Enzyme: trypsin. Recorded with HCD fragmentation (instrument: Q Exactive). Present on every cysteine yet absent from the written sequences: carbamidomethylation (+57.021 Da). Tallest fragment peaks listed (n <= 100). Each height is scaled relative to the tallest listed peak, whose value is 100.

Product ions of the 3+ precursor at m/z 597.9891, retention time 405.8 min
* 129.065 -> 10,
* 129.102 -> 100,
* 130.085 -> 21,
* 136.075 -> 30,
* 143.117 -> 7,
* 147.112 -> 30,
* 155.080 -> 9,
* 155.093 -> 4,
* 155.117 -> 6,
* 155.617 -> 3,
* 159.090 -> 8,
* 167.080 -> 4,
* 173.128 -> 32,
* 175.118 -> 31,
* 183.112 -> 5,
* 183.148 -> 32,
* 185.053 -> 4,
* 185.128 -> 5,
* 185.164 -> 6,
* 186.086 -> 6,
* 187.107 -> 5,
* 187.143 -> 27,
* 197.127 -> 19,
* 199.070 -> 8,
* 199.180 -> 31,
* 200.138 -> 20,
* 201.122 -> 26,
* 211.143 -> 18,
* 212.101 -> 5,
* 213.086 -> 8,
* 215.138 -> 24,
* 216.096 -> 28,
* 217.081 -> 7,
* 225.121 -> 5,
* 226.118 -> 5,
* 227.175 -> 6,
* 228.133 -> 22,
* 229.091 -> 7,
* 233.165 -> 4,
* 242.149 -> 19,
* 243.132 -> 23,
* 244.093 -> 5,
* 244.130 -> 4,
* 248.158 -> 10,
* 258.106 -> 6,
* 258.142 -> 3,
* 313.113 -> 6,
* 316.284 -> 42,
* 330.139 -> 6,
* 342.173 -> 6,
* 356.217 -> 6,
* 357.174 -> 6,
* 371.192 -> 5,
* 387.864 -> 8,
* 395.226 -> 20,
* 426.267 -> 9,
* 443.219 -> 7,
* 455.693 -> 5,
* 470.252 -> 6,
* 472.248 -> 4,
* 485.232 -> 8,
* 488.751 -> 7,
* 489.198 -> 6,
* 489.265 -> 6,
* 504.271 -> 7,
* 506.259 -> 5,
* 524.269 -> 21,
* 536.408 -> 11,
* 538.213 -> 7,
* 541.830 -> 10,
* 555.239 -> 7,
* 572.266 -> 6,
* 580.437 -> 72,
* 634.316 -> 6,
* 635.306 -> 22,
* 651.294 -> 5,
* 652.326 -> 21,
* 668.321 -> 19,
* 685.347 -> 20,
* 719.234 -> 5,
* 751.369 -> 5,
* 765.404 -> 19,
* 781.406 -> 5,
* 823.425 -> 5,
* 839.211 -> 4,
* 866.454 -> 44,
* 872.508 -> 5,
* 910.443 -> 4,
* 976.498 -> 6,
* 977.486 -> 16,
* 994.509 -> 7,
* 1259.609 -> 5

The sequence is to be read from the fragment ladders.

Precursor m/z 597.9891 at 3+ works out to 1790.945 Da neutral mass.

From a start of water plus a proton (19.018), the y ions read from the C-terminal end:
y1 147.112: +128.094 = K
y2 248.158: +101.046 = T
y3 395.226: +147.068 = F
y4 524.269: +129.043 = E
y5 652.326: +128.057 = Q
y6 765.404: +113.078 = L/I
y7 866.454: +101.050 = T
y8 994.509: +128.055 = Q
Last y ion to MH+: 797.44 = a stretch that the mass alone does not identify

b-ion series, N-terminus onward, starting at 1.007 (a proton):
b2 216.096: +215.089 = a gap that may be N + T, or Q + S (this step gives no order)
b3 330.139: +114.043 = N
b4 443.219: +113.080 = L/I
b5 572.266: +129.047 = E
b6 685.347: +113.081 = L/I

Across the two ladders, b 685.347 to the complement of y 994.509: 113.10 = L/I

Sequence with mass gaps: [gap 215.089]NLELLQTLQEFTK. Mass does not tell L from I, so L stands for either.

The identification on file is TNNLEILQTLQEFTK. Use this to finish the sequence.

Gap 215.089 -> TN (215.091)
The whole peptide comes to 1790.941 Da, against 1790.945 measured.

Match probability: 0.99
Fragment annotation:
ion	m/z
y1-H2O	129.102
y1-NH3	130.085
y1	147.112
b2-NH3	199.070
b2	216.096
y2	248.158
b3-NH3	313.113
b3	330.139
internal-NNL	342.173
internal-LEI	356.217
internal-NLE	357.174
internal-LQE	371.192
y3	395.226
b4	443.219
y8-H2O++	488.751
y4-H2O	506.259
y4	524.269
b5-NH3	555.239
b5	572.266
y5-H2O	634.316
y5	652.326
b6-NH3	668.321
b6	685.347
y6	765.404
b7-NH3	781.406
y7	866.454
y8-H2O	976.498
y8-NH3	977.486
y8	994.509